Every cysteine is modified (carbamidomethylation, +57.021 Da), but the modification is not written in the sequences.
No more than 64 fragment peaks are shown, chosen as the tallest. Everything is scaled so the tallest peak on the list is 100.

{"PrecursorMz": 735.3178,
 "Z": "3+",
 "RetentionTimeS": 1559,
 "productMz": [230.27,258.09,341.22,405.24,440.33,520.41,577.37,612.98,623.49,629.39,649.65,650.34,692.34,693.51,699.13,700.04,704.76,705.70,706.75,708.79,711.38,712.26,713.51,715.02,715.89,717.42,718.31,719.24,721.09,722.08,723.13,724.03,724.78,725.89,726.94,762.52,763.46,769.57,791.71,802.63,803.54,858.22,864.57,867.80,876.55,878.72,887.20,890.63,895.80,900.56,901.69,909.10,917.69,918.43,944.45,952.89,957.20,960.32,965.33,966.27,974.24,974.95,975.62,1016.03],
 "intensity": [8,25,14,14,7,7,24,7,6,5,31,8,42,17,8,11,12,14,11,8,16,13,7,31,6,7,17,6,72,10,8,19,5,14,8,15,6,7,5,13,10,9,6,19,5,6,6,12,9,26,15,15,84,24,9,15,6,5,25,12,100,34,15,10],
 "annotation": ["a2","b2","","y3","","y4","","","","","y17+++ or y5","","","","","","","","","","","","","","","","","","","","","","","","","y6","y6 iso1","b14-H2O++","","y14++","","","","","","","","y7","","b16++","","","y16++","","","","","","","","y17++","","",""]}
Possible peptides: {"AWITECGQSSGDKLEDTER, carrying a sodium ion in place of a proton (+21.982 Da) at an undetermined site": "90%"}
Protein match: Peptidyl-prolyl cis-trans isomerase (Tb07.28B13.640, Q57WF8); Residues: 189-207

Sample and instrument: Species: Trypanosoma brucei brucei TREU927. Conditions of this sample: strain: TREU927; material: affinity-purified mitoribosomal small subunit assembly intermediate. The digestion used trypsin. Spectra were acquired on LTQ Orbitrap Elite. Expect fragment mass errors of up to 0.5 m/z.